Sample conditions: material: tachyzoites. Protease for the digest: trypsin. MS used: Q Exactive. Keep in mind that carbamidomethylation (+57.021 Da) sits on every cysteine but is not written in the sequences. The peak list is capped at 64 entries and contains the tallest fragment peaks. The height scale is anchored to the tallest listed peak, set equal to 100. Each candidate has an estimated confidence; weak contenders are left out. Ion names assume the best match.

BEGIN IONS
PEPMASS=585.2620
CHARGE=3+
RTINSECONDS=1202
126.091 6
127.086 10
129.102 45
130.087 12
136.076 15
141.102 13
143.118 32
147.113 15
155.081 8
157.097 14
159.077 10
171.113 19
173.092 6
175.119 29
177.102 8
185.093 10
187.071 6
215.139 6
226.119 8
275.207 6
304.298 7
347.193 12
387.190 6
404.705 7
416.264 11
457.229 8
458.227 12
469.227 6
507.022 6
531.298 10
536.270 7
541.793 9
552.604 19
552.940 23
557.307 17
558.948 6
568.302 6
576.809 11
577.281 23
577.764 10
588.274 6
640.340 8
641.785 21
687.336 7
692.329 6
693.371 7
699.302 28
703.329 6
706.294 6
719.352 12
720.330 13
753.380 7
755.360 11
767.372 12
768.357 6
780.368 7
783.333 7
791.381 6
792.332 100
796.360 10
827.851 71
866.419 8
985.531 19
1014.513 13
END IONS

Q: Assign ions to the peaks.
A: 175.119 -> y1, 693.371 -> y5, 347.193 -> y5 2+, 404.705 -> y6 2+, 469.227 -> y7 2+, 641.785 -> y10 2+, 699.302 -> y11 2+, 792.332 -> y13 2+, 827.851 -> y14 2+, 171.113 -> b2, 791.381 -> y6-NH3, 783.333 -> y13-H2O 2+, 143.118 -> a2

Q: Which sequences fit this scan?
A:
  VAGEDESEEDRQSFR (99%)

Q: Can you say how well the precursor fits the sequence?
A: We calculate m/z 585.2590, so the error is +5.2 ppm.

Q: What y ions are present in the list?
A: y1, y5, y6, y7, y10, y11, y13 and y14.

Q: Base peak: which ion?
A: Identity of m/z 792.332: y13 2+ - the last 13 residues (GEDESEEDRQSFR), charge 2+.

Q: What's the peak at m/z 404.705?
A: Peak m/z 404.705 -> y6 2+: the last 6 residues (DRQSFR), charge 2+.